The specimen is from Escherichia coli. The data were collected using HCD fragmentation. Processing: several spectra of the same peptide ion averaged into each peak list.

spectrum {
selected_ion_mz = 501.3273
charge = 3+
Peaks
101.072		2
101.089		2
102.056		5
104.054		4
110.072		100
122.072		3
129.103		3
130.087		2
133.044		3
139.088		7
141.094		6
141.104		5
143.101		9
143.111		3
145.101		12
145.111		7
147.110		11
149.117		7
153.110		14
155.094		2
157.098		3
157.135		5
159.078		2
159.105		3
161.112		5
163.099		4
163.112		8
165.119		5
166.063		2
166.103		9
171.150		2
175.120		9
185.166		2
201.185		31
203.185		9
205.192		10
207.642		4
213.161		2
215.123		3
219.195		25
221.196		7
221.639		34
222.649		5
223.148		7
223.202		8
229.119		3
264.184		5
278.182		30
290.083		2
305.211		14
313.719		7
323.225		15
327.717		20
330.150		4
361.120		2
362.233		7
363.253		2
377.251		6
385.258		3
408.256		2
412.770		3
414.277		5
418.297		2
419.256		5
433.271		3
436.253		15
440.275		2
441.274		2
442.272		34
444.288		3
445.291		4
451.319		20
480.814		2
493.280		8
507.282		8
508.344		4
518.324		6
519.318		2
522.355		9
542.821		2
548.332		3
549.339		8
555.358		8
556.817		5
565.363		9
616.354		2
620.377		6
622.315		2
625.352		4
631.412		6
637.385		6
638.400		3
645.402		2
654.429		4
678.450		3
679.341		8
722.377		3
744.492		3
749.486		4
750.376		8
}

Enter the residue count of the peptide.
8 amino acid residues.

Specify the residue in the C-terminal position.
K, lysine.

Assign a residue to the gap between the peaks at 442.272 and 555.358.
Observed 113.086, residue mass 113.084, matched to leucine or isoleucine (L/I).

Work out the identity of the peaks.
m/z 110.07: immonium H
m/z 221.64: b1++
m/z 278.18: b2++
m/z 305.21: cleaved tag
m/z 327.72: b3++
m/z 377.25: b4++
m/z 412.77: b5++
m/z 414.28: a1+
m/z 442.27: b1+
m/z 451.32: y1+
m/z 548.33: y2-NH3+
m/z 555.36: b2+
m/z 565.36: y2+
m/z 654.43: b3+
m/z 678.45: y3+
m/z 749.49: y4+

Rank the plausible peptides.
(+304.21)-HLVVAINK(+304.21), very high

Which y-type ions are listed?
y1, y2, y3 and y4.

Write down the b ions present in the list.
b1, b2, b3, b4 and b5.

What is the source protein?
Sulfate adenylyltransferase subunit 1 (cysN, P23845), residues 162 to 169.